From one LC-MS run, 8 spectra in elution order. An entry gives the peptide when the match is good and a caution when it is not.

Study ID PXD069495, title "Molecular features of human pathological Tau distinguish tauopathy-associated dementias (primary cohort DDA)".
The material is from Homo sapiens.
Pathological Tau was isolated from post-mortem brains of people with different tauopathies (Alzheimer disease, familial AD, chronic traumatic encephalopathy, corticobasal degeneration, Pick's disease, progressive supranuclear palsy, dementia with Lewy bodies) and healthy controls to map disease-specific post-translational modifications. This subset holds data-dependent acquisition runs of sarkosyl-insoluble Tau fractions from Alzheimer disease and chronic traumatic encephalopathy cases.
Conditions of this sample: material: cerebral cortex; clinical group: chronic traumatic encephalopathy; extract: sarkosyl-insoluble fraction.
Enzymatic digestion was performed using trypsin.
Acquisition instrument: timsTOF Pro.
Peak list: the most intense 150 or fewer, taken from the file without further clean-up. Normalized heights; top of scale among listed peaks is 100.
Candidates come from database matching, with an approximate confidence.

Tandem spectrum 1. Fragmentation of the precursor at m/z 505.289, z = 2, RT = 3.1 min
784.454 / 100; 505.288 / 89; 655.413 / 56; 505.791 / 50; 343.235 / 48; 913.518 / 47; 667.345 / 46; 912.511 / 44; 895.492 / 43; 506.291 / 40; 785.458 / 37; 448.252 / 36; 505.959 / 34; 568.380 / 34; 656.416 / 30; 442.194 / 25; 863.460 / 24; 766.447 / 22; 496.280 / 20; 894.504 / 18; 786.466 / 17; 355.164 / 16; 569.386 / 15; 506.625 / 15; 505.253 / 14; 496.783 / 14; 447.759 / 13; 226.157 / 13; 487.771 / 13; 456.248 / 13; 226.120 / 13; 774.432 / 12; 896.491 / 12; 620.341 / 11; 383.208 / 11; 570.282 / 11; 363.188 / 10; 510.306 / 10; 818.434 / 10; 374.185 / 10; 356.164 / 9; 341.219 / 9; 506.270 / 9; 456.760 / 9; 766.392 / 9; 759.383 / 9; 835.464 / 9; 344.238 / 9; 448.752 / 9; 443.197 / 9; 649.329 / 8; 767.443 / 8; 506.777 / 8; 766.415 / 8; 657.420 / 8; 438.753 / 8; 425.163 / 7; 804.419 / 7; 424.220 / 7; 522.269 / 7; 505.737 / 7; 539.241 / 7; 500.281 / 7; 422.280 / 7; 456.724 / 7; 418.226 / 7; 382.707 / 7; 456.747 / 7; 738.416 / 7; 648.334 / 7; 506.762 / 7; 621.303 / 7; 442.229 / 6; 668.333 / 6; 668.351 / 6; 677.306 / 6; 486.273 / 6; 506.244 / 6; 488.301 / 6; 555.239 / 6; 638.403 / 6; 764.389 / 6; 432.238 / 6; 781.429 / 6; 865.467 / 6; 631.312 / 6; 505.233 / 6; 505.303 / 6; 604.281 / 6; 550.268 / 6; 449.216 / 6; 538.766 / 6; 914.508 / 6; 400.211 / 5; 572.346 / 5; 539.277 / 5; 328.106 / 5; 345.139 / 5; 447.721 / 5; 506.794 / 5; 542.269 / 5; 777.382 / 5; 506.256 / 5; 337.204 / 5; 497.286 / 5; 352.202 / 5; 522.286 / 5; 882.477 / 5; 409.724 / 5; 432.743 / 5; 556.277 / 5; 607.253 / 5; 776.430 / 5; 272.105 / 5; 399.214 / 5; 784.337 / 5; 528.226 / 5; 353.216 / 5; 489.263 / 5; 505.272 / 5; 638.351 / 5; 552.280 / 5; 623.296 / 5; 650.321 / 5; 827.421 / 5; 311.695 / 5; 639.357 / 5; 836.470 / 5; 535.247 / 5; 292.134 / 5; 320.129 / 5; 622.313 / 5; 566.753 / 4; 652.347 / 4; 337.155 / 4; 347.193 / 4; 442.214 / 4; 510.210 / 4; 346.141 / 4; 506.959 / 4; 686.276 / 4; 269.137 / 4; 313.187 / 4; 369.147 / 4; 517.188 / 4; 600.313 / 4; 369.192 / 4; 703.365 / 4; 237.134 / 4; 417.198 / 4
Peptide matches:
- PQESPKPVK, probability 99%
Calculated mass: 1008.5604 Da
Specificity: one end was not made by the enzyme
Matched peaks:
784.454: y7
505.288: precursor++
655.413: y6
505.791: precursor++ 13C
343.235: y3
913.518: y8 13C
667.345: b6
912.511: y8
895.492: y8-NH3
785.458: y7 13C
448.252: y8-NH3++
568.380: y5
656.416: y6 13C
442.194: b4
863.460: b8
766.447: y7-H2O
496.280: precursor-H2O++
894.504: y8-H2O
786.466: y7 13C2
355.164: b3
569.386: y5 13C
496.783: precursor-H2O++ 13C
447.759: y8-H2O++
226.157: PK internal
226.120: b2
896.491: y8-NH3 13C
374.185: b7-NH3++
456.760: y8++
835.464: a8
344.238: y3 13C
448.752: y8-NH3++ 13C
443.197: b4 13C
649.329: b6-H2O
657.420: y6 13C2
425.163: b4-NH3
539.241: b5
382.707: b7++
442.229: ESPK internal
668.351: b6 13C
764.389: b7
432.238: b8++
345.139: QES internal
497.286: precursor-H2O++ 13C2
432.743: b8++ 13C
650.321: b6-NH3
836.470: a8 13C
337.155: b3-H2O
313.187: SPK internal

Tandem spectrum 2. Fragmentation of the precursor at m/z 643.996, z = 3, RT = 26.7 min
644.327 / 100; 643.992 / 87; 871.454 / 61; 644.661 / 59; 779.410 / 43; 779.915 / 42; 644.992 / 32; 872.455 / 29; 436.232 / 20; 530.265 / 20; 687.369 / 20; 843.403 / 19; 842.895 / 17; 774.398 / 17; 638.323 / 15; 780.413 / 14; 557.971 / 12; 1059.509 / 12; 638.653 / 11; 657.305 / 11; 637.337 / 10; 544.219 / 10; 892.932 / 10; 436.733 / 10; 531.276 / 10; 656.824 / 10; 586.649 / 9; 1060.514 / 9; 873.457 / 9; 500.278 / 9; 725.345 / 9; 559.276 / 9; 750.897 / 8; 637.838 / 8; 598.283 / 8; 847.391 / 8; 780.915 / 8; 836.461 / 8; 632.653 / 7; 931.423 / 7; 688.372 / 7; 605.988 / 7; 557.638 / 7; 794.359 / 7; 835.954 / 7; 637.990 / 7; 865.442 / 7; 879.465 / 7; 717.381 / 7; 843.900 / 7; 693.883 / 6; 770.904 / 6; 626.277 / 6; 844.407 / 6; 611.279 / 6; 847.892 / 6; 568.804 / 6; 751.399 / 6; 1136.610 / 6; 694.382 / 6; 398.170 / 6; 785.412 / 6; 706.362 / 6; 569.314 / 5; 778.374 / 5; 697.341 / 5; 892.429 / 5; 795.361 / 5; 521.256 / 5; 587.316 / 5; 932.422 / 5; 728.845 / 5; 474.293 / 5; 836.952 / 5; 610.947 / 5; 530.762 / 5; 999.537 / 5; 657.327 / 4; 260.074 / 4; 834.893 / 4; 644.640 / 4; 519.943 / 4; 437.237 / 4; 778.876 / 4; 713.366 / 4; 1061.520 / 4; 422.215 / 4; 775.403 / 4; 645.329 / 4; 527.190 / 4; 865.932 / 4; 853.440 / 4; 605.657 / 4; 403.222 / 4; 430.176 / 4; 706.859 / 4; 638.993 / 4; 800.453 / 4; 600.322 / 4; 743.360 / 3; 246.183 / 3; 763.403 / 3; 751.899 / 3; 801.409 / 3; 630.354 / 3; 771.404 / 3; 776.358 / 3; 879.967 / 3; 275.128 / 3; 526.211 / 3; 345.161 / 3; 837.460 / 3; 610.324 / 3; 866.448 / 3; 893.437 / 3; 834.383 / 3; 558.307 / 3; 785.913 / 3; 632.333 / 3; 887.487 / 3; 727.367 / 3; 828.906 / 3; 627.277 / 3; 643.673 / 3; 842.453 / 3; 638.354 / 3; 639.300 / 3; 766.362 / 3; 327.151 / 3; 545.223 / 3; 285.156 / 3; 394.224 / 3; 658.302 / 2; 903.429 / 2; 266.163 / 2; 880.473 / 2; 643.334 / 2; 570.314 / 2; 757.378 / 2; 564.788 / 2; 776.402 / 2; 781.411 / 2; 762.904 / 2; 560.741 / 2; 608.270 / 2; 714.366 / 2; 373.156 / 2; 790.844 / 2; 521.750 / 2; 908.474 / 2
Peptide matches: unknown

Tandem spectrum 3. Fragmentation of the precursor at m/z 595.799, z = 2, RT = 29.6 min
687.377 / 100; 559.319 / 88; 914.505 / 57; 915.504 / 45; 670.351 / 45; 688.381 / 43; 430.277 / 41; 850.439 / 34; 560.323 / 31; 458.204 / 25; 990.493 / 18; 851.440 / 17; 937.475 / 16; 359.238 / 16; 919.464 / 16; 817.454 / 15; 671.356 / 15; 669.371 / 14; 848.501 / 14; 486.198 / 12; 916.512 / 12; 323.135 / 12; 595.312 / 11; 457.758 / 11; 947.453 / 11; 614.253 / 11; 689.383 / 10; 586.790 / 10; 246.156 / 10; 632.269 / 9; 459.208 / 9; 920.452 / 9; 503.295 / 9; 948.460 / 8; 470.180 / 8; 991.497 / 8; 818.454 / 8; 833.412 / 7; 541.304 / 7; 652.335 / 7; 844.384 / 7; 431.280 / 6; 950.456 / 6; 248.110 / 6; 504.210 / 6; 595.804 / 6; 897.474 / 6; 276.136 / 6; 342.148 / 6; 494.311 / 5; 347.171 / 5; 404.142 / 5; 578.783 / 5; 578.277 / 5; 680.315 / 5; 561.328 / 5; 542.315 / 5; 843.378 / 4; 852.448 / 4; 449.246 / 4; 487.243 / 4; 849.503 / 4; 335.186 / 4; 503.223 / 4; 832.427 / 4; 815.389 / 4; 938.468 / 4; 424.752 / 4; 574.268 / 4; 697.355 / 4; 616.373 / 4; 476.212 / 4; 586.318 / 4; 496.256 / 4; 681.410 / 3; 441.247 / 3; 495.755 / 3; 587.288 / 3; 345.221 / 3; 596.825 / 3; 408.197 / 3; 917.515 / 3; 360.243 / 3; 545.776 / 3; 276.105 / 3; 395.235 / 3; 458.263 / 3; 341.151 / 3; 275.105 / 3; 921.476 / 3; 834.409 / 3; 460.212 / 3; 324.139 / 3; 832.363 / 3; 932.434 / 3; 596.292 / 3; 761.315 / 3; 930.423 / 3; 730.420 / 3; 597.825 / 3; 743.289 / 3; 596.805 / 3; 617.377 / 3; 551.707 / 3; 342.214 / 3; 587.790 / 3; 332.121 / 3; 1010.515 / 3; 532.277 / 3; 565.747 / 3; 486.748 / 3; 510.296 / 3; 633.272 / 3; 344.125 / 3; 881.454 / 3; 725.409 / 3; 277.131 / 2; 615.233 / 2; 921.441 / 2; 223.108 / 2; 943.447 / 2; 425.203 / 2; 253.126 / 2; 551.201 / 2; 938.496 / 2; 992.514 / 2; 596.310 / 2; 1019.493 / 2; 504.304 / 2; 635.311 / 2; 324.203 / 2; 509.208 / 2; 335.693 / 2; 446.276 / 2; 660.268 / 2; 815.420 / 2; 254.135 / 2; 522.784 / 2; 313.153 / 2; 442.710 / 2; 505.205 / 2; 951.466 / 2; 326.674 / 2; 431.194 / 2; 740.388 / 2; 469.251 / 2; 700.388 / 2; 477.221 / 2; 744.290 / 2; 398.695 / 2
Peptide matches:
- EAAS[Dehydrated]YQEALAR, probability 60%
- E[Dehydrated]AASYQEALAR, probability 10%
The doubt is over which residue is modified.
Matched peaks, assuming the first:
687.377: y6
559.319: y5
670.351: y6-NH3
688.381: y6 13C
430.277: y4
850.439: y7
560.323: y5 13C
990.493: y9
851.440: y7 13C
359.238: y3
919.464: y8
671.356: y6-NH3 13C
669.371: y6-H2O
486.198: b5-H2O
323.135: b4-H2O
614.253: b6-H2O
689.383: y6 13C2
586.790: precursor-H2O++
246.156: y2
632.269: b6
991.497: y9 13C
833.412: y7-NH3
541.304: y5-H2O
431.280: y4 13C
504.210: b5
561.328: y5 13C2
852.448: y7 13C2
487.243: y9-NH3++
335.186: y6-H2O++
832.427: y7-H2O
476.212: a5
496.256: y9++ 13C
495.755: y9++
587.288: precursor-H2O++ 13C
360.243: y3 13C
341.151: b4
834.409: y7-NH3 13C
324.139: b4-H2O 13C
832.363: b8
761.315: b7
743.289: b7-H2O
342.214: y3-NH3
587.790: precursor-H2O++ 13C2
486.748: y9-H2O++
633.272: b6 13C
615.233: b6-NH3
313.153: a4
744.290: b7-H2O 13C

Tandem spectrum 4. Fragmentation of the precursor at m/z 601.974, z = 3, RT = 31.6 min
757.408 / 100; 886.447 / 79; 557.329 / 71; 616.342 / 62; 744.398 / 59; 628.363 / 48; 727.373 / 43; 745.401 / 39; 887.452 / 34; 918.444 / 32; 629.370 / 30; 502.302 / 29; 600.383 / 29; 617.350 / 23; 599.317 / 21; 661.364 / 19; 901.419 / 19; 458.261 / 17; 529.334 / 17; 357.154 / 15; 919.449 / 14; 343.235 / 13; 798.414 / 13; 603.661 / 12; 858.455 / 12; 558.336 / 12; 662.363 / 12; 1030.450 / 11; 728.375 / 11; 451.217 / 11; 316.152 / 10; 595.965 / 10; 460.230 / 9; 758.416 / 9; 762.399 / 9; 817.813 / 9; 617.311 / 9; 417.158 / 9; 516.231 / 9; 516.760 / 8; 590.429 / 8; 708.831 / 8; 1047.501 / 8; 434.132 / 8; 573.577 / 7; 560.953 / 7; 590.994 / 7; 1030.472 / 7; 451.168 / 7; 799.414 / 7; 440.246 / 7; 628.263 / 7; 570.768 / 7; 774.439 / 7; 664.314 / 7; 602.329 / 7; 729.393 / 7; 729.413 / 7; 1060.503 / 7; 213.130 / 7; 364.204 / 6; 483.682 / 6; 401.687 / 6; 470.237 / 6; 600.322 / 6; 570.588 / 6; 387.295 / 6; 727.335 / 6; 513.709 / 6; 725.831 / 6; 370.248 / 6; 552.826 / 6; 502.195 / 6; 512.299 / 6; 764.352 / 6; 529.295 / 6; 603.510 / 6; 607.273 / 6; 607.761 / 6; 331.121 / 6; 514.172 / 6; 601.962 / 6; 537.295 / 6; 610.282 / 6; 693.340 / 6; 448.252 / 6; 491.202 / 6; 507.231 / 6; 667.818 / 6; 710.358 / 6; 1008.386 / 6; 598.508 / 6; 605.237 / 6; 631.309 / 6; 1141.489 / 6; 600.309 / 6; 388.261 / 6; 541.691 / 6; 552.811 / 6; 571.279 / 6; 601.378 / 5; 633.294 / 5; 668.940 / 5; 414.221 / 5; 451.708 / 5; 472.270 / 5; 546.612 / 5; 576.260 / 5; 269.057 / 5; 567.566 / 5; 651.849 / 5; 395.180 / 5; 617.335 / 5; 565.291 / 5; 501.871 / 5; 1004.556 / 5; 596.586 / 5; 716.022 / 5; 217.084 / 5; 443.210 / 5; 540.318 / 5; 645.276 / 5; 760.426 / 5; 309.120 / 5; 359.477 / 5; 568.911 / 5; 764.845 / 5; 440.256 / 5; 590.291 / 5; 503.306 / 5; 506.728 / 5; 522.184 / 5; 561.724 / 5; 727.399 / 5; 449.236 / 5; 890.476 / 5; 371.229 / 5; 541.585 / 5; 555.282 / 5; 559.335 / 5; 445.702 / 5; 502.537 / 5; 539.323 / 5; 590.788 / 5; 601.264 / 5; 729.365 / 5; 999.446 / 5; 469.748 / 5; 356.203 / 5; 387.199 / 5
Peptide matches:
- KLTDVAEEC[Propionamide]QNNQLK, probability 99%
Calculated mass: 1802.8833 Da
Taxon: Homo sapiens
Specificity: one end was not made by the enzyme
Matched peaks:
757.408: b7
886.447: b8
557.329: b5
616.342: y5
744.398: y6
628.363: b6
727.373: y6-NH3
745.401: y6 13C
887.452: b8 13C
918.444: y7
629.370: b6 13C
502.302: y4
617.350: y5 13C
599.317: y5-NH3
901.419: y7-NH3
458.261: b4
529.334: a5
357.154: QNN internal
919.449: y7 13C
343.235: b3
858.455: a8
558.336: b5 13C
728.375: y6-NH3 13C
451.217: y7-NH3++
316.152: TDV internal
595.965: precursor-H2O+++
758.416: b7 13C
417.158: C[Propionamide]QN internal
708.831: b12++
1047.501: y8
1030.472: y8-NH3
440.246: b4-H2O
729.413: a7
1060.503: b9
470.237: NNQL internal
600.322: y5-NH3 13C
370.248: y3-H2O
764.352: b13-NH3++
388.261: y3
217.084: TD internal
503.306: y4 13C
371.229: y3-NH3
559.335: b5 13C2
539.323: b5-H2O

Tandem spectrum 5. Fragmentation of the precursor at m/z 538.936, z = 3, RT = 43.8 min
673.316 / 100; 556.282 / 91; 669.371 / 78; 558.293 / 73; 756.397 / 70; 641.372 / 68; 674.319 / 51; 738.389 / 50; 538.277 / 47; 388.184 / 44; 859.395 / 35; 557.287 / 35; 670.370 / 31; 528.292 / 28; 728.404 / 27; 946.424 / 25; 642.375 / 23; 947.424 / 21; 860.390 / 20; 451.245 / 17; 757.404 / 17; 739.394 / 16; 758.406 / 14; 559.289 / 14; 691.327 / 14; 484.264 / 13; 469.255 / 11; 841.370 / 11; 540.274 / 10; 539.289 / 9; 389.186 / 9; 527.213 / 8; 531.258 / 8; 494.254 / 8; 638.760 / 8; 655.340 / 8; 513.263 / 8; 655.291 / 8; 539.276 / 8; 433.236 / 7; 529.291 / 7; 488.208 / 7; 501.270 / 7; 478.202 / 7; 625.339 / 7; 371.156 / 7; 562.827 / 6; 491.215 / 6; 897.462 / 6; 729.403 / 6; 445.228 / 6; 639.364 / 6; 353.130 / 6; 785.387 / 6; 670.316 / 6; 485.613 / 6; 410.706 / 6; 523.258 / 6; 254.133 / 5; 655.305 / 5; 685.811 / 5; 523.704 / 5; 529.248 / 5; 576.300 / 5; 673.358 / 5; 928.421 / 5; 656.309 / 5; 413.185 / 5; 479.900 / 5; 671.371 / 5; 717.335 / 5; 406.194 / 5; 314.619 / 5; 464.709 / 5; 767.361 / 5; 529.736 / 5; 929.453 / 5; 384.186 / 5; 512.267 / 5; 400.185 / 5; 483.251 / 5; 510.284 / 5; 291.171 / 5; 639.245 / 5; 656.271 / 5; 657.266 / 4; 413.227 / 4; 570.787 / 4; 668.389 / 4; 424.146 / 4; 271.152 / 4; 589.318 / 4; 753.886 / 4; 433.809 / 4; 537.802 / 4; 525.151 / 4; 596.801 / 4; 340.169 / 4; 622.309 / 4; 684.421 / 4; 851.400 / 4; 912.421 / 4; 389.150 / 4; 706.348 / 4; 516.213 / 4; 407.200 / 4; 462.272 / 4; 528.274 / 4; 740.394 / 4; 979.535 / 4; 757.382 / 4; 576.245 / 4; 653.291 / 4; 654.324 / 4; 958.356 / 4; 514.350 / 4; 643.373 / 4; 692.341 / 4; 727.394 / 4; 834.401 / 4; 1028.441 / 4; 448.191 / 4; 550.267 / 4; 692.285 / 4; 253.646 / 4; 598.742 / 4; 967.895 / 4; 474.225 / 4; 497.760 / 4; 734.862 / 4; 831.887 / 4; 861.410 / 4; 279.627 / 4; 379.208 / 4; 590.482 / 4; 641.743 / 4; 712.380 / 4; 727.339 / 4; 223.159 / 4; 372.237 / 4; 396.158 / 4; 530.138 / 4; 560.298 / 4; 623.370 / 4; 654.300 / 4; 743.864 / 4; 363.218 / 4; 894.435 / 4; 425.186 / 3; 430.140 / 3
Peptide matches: unidentified

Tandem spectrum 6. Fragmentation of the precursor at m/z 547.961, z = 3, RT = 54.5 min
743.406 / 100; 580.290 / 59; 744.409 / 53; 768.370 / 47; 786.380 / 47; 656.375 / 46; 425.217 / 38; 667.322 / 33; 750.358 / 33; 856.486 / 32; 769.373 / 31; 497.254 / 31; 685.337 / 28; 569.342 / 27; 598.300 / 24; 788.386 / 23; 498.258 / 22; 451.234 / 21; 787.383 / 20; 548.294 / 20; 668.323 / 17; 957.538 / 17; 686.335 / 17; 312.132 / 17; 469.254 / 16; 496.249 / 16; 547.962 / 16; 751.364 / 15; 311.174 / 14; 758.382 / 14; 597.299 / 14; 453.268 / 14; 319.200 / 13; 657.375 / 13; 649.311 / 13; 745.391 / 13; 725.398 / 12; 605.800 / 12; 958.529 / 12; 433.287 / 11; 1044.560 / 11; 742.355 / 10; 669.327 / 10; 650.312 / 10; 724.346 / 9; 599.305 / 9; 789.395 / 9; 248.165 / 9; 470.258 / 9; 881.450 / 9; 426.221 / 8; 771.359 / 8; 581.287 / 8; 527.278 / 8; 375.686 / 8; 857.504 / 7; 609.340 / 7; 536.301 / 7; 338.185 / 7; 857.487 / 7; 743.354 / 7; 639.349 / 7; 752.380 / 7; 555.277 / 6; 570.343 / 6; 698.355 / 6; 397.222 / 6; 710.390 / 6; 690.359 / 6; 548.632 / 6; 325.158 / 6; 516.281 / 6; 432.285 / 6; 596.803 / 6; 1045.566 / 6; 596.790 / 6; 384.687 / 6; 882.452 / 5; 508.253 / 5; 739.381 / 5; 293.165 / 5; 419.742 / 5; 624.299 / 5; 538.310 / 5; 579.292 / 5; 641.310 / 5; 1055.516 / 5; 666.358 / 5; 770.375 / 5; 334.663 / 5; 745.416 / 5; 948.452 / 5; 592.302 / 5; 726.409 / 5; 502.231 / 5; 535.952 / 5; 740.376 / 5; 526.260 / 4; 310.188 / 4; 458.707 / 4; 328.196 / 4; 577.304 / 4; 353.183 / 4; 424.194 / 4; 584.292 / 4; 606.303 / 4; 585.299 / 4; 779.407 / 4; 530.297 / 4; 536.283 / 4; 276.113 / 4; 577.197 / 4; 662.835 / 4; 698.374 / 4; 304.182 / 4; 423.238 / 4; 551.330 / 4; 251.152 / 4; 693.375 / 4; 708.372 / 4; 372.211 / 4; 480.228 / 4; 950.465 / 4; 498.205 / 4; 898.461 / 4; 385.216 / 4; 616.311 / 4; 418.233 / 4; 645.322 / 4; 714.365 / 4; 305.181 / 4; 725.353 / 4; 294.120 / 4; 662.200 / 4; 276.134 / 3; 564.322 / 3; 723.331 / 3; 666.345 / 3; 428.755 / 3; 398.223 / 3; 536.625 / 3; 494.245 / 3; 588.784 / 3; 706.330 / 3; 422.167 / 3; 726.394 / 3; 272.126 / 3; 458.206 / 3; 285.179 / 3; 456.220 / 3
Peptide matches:
- QS[Dehydrated]IWTSTISSHLATK, probability 85%
Calculated mass: 1640.8522 Da
Taxon: Homo sapiens
Matched peaks:
743.406: y7
580.290: b5-H2O
744.409: y7 13C
768.370: b7-H2O
786.380: b7
656.375: y6
425.217: ISSH internal
667.322: b6-H2O
856.486: y8
769.373: b7-H2O 13C
497.254: b4
685.337: b6
569.342: y5
598.300: b5
787.383: b7 13C
548.294: precursor+++ 13C
668.323: b6-H2O 13C
957.538: y9
686.335: b6 13C
312.132: SSH internal
547.962: precursor+++
311.174: b3
758.382: a7
319.200: y3
657.375: y6 13C
725.398: y7-H2O
605.800: b11++
1044.560: y10
669.327: b6-H2O 13C2
599.305: b5 13C
248.165: y2
881.450: b8-H2O
426.221: ISSH internal 13C
338.185: SHL internal
857.487: y8 13C
639.349: y6-NH3
570.343: y5 13C
548.632: precursor+++ 13C2
432.285: y4
1045.566: y10 13C
596.790: b11-H2O++
882.452: b8-H2O 13C
739.381: b14-H2O++
293.165: b3-H2O
419.742: y8-H2O++
1055.516: b10-H2O
666.358: y12++
770.375: b7-H2O 13C2
745.416: y7 13C2
606.303: b11++ 13C
423.238: HLAT internal
551.330: y5-H2O
251.152: HL internal
372.211: y7++
480.228: b4-NH3
294.120: SSH-H2O internal
428.755: y8++
285.179: y5++

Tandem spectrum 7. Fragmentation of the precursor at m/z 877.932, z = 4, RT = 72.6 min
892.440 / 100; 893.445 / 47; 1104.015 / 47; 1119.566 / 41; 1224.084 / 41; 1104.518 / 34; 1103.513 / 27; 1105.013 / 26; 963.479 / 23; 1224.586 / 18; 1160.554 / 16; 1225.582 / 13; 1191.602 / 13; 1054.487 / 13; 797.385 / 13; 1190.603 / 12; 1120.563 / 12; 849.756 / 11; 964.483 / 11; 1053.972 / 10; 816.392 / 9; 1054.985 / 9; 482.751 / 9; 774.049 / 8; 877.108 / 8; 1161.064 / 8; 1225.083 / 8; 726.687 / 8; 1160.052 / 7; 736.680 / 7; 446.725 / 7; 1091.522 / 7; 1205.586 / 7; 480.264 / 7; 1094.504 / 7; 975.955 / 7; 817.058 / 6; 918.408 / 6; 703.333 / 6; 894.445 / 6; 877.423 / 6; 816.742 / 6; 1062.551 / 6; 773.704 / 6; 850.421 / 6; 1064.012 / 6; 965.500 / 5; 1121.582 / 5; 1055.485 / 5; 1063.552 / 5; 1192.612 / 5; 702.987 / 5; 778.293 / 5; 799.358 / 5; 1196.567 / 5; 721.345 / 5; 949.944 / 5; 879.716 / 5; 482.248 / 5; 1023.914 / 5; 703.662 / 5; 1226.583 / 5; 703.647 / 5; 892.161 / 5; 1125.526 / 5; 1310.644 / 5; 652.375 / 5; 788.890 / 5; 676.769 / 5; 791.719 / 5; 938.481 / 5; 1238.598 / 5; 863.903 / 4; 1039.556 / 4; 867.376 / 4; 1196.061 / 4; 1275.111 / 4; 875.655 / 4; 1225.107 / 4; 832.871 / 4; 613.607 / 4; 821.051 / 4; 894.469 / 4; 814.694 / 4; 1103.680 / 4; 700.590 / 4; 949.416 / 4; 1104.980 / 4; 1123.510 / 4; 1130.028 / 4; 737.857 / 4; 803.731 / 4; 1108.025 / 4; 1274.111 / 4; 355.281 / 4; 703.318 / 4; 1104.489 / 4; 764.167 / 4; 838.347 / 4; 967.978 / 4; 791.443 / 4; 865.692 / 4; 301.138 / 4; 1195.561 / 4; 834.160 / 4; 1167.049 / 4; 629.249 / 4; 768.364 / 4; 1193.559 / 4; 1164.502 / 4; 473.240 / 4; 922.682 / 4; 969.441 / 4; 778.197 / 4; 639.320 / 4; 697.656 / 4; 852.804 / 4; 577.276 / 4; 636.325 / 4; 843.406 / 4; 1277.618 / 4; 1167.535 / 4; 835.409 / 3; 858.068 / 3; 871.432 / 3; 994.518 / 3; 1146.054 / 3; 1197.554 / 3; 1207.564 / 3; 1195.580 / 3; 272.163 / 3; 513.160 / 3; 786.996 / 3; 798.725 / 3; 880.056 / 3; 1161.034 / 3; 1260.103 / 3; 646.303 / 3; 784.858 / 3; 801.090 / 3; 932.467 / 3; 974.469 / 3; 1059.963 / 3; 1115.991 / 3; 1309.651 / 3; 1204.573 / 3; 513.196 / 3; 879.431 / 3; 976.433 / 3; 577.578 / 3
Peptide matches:
- LESLSAESHRPPGNC[Propionamide]GEVN[Deamidated]GVIAGVAPSVEAFDK, probability 50%
Matched peaks:
892.440: y8
893.445: y8 13C
1104.015: b21++ 13C
1119.566: y11
1224.084: b24++
1104.518: b21++ 13C2
1103.513: b21++
1105.013: b21++ 13C3
963.479: y9
1224.586: b24++ 13C
1160.554: b22++ 13C
1225.582: b24++ 13C3
1191.602: y12 13C
797.385: b23+++
1190.603: y12
1120.563: y11 13C
964.483: y9 13C
1053.972: b20++
816.392: b24+++
1161.064: b22++ 13C2
1225.083: b24++ 13C2
1160.052: b22++
446.725: y8++
1094.504: b21-H2O++
894.445: y8 13C2
1062.551: y10
773.704: b22+++
1063.552: y10 13C
1192.612: y12 13C2
702.987: b20+++
1196.567: b23++ 13C2
482.248: y9++
703.647: b20+++ 13C2
1196.061: b23++ 13C
703.318: b20+++ 13C
1195.561: b23++
473.240: y9-H2O++
272.163: LSA internal

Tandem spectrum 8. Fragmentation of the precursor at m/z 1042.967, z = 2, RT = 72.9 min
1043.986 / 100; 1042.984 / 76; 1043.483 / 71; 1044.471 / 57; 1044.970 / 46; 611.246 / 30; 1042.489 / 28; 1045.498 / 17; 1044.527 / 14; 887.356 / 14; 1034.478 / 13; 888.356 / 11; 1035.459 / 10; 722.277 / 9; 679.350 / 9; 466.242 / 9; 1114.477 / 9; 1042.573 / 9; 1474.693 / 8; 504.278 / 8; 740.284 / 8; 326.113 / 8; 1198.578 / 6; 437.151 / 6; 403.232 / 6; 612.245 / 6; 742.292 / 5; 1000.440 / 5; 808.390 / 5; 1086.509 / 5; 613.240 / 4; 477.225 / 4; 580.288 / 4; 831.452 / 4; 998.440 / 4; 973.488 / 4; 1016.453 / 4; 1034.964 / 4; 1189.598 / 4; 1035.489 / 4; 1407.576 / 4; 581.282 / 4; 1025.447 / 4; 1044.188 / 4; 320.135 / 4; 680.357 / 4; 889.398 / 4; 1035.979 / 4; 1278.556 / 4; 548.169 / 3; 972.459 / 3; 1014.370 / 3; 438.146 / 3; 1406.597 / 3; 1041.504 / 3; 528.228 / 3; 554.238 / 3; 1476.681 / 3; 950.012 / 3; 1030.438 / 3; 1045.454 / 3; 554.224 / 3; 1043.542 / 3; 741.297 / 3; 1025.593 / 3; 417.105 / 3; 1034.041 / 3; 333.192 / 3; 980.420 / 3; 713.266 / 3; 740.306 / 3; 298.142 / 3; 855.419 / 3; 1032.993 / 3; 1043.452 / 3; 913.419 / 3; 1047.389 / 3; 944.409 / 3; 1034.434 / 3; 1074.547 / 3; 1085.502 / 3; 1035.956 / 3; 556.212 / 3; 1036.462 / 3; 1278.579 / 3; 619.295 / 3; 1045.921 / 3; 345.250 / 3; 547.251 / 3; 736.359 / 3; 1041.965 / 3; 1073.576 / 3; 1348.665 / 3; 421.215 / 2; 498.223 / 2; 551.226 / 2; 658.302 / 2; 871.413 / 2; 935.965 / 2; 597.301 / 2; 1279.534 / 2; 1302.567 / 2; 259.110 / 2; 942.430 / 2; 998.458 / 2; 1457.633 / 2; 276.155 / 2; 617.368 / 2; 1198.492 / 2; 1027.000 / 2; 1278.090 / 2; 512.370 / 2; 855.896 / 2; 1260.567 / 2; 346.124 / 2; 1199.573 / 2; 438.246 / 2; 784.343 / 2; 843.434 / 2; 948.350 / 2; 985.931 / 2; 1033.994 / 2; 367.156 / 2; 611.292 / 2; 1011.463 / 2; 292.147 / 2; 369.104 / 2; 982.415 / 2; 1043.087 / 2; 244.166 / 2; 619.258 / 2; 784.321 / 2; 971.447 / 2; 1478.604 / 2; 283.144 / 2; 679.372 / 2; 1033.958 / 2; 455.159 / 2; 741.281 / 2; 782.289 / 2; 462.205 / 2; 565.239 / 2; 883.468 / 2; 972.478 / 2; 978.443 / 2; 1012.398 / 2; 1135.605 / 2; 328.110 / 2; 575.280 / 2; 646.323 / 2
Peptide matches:
- THNLNVEYNIFEGVEC[Trioxidation]R, probability 85%
Calculated mass: 2083.9269 Da
Taxon: Homo sapiens
Matched peaks:
611.246: y5
887.356: y7
888.356: y7 13C
722.277: y6-H2O
679.350: b6
466.242: b4
1114.477: y9
1474.693: b12
740.284: y6
326.113: y2
1198.578: b10
437.151: y3-H2O
612.245: y5 13C
1000.440: y8
808.390: b7
477.225: b8-H2O++
580.288: b5
680.357: b6 13C
1406.597: y11
554.224: y4
1085.502: b9
871.413: b15-H2O++
1199.573: b10 13C
438.246: a4
982.415: y8-H2O
971.447: b8
1033.958: precursor-H2O++
455.159: y3